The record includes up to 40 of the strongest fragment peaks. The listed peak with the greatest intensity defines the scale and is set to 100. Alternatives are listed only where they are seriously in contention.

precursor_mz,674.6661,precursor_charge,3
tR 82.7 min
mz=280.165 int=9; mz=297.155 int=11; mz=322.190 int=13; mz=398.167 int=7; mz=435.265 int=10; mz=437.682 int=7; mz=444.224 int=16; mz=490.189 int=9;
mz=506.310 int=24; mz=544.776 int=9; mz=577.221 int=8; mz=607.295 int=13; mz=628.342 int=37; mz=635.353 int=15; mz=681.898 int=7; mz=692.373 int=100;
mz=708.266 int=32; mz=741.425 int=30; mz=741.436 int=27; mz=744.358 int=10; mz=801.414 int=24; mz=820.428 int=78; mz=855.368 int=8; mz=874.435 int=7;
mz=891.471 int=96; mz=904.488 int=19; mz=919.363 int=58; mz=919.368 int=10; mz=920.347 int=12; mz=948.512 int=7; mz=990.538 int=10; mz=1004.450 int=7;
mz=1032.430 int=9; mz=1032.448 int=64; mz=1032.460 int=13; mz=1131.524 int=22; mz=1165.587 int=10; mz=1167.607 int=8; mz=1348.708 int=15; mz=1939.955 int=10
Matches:
- MSVGM(ox)ADPNLVAQGEALFR (confidence 65%)
- M(ox)SVGMADPNLVAQGEALFR (confidence 35%)
Precursor neutral mass: 2020.976 Da
Assigned peaks, taking the likeliest candidate: 322.190 (y2) | 435.265 (y3) | 506.310 (y4) | 635.353 (y5) | 692.373 (y6) | 820.428 (y7) | 891.471 (y8) | 990.538 (y9) | 708.266 (b7) | 919.363 (b9) | 1032.448 (b10) | 1131.524 (b11) | 874.435 (y8-NH3) | 855.368 (b9-CH4SO) | 1004.450 (a10) | 398.167 (ADPN internal)

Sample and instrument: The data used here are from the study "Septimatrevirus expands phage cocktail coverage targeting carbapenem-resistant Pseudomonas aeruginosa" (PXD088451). Proteins were cut into peptides with trypsin. Instrument: timsTOF HT.